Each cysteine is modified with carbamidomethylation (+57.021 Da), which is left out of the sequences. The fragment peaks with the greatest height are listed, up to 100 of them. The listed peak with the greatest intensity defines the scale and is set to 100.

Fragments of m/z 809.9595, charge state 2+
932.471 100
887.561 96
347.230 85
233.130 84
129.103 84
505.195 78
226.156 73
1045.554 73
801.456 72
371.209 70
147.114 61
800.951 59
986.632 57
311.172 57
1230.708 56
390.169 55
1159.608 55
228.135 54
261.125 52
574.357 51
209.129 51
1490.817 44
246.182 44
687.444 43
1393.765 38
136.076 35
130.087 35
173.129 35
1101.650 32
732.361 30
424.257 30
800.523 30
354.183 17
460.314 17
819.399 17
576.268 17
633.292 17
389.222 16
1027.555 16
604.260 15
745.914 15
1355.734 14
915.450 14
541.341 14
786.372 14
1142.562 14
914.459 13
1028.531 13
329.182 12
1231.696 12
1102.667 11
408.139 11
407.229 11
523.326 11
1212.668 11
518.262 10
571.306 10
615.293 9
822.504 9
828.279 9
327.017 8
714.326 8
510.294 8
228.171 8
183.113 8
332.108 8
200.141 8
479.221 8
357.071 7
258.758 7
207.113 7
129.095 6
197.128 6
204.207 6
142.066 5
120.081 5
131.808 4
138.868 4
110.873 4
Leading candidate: KPYEDVSIINITVK - 99%
Modified residues: none
Chemical formula: C74H123N17O23
Mass error: +4.1 ppm
Bond coverage: 13 of 13
Protein match: Peptidylprolyl isomerase domain and WD repeat-containing protein 1 (PPWD1, Q96BP3)
Residues: 633-646
Neutral mass: 1617.904 Da
Stretches of unproven order: none
Annotation:
- 147.114: y1
- 246.182: y2
- 347.230: y3
- 460.314: y4
- 574.357: y5
- 687.444: y6
- 800.523: y7
- 887.561: y8
- 986.632: y9
- 1101.650: y10
- 1230.708: y11
- 1393.765: y12
- 1490.817: y13
- 745.914: y13²⁺
- 226.156: b2
- 389.222: b3
- 518.262: b4
- 633.292: b5
- 732.361: b6
- 819.399: b7
- 932.471: b8
- 1045.554: b9
- 1159.608: b10
- 129.103: y1-H2O
- 130.087: y1-NH3
- 228.171: y2-H2O
- 209.129: b2-NH3
- 371.209: b3-H2O
- 914.459: b8-H2O
- 915.450: b8-NH3
- 1027.555: b9-H2O
- 1028.531: b9-NH3
- 1142.562: b10-NH3
- 571.306: b10-H2O²⁺
- 1355.734: b12-H2O
- 800.951: precursor-H2O²⁺
- 801.456: precursor-NH3²⁺
- 200.141: internal-IN-CO
- 228.135: internal-IN
- 233.130: internal-PY-CO
- 261.125: internal-PY
- 311.172: internal-NIT-H2O
- 329.182: internal-NIT
- 390.169: internal-PYE
- 408.139: internal-YED
- 505.195: internal-PYED
- 604.260: internal-PYEDV
- 136.076: Imm-Y

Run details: Species: Homo sapiens. The experiment used HCD for fragmentation.